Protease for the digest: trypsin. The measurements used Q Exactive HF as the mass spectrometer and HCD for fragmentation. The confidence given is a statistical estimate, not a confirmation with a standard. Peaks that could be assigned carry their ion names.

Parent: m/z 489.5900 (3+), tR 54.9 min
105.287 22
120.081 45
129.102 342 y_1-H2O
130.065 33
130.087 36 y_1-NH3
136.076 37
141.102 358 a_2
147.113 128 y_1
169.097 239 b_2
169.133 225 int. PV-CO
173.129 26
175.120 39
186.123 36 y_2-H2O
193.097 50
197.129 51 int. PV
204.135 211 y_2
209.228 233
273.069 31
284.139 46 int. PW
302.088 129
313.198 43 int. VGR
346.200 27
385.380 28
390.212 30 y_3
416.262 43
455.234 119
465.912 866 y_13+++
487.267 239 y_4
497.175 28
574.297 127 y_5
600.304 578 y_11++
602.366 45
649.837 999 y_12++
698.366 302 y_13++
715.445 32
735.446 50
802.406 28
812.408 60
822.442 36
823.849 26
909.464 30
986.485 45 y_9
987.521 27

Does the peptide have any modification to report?
No, nothing to report.

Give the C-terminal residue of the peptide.
K, lysine.

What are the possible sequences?
APVGRPSPMSPWGK (prob. 99%)